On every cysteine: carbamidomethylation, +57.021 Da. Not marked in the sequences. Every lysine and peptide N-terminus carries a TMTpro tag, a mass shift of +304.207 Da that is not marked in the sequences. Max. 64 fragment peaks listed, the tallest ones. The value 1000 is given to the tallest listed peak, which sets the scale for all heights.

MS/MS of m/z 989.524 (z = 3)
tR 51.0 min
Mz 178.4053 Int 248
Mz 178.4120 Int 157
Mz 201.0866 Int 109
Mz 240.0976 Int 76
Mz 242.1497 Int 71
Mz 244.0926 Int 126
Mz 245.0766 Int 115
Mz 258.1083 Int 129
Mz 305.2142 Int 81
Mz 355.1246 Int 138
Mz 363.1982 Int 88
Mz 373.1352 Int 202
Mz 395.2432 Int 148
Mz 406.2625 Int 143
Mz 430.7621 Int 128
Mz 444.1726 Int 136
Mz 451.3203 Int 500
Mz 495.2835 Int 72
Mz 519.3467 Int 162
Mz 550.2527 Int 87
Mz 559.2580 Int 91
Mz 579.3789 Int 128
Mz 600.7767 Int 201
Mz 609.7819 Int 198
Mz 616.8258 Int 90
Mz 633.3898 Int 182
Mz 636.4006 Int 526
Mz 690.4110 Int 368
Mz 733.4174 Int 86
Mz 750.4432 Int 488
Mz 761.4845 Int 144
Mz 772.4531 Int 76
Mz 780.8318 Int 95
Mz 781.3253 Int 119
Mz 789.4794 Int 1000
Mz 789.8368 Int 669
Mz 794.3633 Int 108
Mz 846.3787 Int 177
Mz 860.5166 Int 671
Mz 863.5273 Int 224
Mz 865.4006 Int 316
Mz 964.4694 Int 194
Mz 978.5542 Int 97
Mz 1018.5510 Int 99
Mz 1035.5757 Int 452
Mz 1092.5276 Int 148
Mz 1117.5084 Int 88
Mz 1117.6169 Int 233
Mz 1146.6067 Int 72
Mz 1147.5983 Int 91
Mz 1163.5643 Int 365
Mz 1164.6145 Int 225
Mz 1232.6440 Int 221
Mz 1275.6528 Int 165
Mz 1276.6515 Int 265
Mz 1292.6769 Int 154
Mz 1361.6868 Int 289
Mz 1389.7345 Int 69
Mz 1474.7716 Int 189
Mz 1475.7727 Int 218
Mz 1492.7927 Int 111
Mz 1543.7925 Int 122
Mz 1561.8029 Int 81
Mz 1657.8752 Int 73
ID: TINGVAEQDELSLQEGDLNGQK, very high, 99%
Theoretical neutral mass: 2965.5490 Da
Bonds covered: 20 of 21
Source protein: A-kinase anchor protein 12 (AKAP12, Q02952)
Organism: Homo sapiens
Termini: one end was not made by the enzyme
Residues whose order the peaks leave open: E7-Q8
Annotated peaks:
Mz 178.4053 Int 248 (?)
Mz 178.4120 Int 157 (?)
Mz 201.0866 Int 109 (AE internal)
Mz 240.0976 Int 76 (EQ-H2O internal)
Mz 242.1497 Int 71 (LQ internal)
Mz 244.0926 Int 126 (QD internal)
Mz 245.0766 Int 115 (DE internal)
Mz 258.1083 Int 129 (EQ internal)
Mz 305.2142 Int 81 (whole tag)
Mz 355.1246 Int 138 (EQD-H2O internal)
Mz 363.1982 Int 88 (?)
Mz 373.1352 Int 202 (EQD internal)
Mz 395.2432 Int 148 (?)
Mz 406.2625 Int 143 (b1)
Mz 430.7621 Int 128 (?)
Mz 444.1726 Int 136 (AEQD internal)
Mz 451.3203 Int 500 (y1)
Mz 495.2835 Int 72 (?)
Mz 519.3467 Int 162 (b2)
Mz 550.2527 Int 87 (?)
Mz 559.2580 Int 91 (?)
Mz 579.3789 Int 128 (y2)
Mz 600.7767 Int 201 (?)
Mz 609.7819 Int 198 (?)
Mz 616.8258 Int 90 (?)
Mz 633.3898 Int 182 (b3)
Mz 636.4006 Int 526 (y3)
Mz 690.4110 Int 368 (b4)
Mz 733.4174 Int 86 (y4-NH3)
Mz 750.4432 Int 488 (y4)
Mz 761.4845 Int 144 (a5)
Mz 772.4531 Int 76 (b5-NH3)
Mz 780.8318 Int 95 (?)
Mz 781.3253 Int 119 (?)
Mz 789.4794 Int 1000 (b5)
Mz 789.8368 Int 669 (?)
Mz 794.3633 Int 108 (?)
Mz 846.3787 Int 177 (?)
Mz 860.5166 Int 671 (b6)
Mz 863.5273 Int 224 (y5)
Mz 865.4006 Int 316 (?)
Mz 964.4694 Int 194 (?)
Mz 978.5542 Int 97 (y6)
Mz 1018.5510 Int 99 (y7-NH3)
Mz 1035.5757 Int 452 (y7)
Mz 1092.5276 Int 148 (?)
Mz 1117.5084 Int 88 (?)
Mz 1117.6169 Int 233 (b8)
Mz 1146.6067 Int 72 (y8-H2O)
Mz 1147.5983 Int 91 (y8-NH3)
Mz 1163.5643 Int 365 (?)
Mz 1164.6145 Int 225 (y8)
Mz 1232.6440 Int 221 (b9)
Mz 1275.6528 Int 165 (y9-NH3)
Mz 1276.6515 Int 265 (?)
Mz 1292.6769 Int 154 (y9)
Mz 1361.6868 Int 289 (b10)
Mz 1389.7345 Int 69 (?)
Mz 1474.7716 Int 189 (b11)
Mz 1475.7727 Int 218 (y11-NH3)
Mz 1492.7927 Int 111 (y11)
Mz 1543.7925 Int 122 (b12-H2O)
Mz 1561.8029 Int 81 (b12)
Mz 1657.8752 Int 73 (b13-NH3)

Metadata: The sample material stems from Homo sapiens. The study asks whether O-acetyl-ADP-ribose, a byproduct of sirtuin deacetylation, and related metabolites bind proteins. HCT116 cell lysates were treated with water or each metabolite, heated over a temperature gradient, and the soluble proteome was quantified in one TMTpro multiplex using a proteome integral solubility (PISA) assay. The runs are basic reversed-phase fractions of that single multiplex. Conditions of this sample: strain: HCT116; material: cell lysate; extract: soluble fraction after 48-58 °C heat gradient; multiplexed treatments: water control, O-acetyl-ADP-ribose, ADP-ribose, nicotinamide, NAD, AMP (1 mM each). The protease here was trypsin. The instrument was Orbitrap Fusion Lumos, and the fragmentation method was HCD.